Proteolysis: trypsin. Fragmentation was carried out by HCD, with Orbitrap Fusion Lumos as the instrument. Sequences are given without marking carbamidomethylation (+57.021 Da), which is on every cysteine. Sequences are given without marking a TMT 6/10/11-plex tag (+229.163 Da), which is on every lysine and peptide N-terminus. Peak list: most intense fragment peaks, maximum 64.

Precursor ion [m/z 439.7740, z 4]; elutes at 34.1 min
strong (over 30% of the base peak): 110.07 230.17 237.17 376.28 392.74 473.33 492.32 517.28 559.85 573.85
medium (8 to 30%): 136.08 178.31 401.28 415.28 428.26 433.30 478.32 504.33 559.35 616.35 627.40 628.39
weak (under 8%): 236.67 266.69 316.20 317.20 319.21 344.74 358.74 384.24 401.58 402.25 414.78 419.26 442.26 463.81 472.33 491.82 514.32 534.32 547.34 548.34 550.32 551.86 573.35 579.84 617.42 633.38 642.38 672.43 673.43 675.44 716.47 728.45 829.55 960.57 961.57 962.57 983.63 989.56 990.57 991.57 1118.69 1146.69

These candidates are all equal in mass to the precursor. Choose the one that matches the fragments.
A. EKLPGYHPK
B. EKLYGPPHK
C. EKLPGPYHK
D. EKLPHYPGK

EKLPGYHPK, option A.

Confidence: 99%
Peak identities:
y1: 376.28
y2: 473.33
y2^2: 237.17
b2: 716.47
b2^2: 358.74
b3: 829.55
b3^2: 415.28
b4^2: 463.81
b5: 983.63
b5^2: 492.32
b6: 1146.69
b6^2: 573.85
b7^2: 642.38
b7-H2O^2: 633.38
a6: 1118.69
imm(H): 110.07
imm(Y): 136.08
tag ion: 230.17